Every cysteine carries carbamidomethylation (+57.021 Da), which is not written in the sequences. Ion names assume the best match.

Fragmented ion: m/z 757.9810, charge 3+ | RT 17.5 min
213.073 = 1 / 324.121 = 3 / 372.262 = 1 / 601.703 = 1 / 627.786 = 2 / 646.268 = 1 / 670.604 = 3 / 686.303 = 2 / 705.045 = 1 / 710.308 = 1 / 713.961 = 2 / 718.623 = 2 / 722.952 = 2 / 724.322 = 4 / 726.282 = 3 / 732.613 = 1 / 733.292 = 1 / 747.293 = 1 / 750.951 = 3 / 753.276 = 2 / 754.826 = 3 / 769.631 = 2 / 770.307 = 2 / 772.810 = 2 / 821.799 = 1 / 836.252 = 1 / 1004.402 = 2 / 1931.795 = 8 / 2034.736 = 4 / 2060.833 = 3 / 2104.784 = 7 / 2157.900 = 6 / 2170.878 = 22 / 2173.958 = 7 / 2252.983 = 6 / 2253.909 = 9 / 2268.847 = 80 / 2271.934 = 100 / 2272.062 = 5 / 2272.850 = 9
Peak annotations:
2271.934: p
1931.795: y16
2157.900: y18
2060.833: y17
324.121: b3-NH3
772.810: b14-H3PO4 2+
601.703: b10 2+
372.262: y3
821.799: b14 2+
Candidates, best first:
1) NPEPDSDEHT[+79.9663]PVEDEEPKK [70%]
2) NPEPDS[+79.9663]DEHTPVEDEEPKK [15%]
Protein match: NF-kappa-B-activating protein (NKAP, Q8N5F7)
Residues: 152-170
Organism: Homo sapiens

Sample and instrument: Species of origin: Homo sapiens. Experimental condition: strain: HEK293T; material: cell lysate; extract: TiO2 phosphopeptide enrichment. Proteins were cut into peptides with trypsin.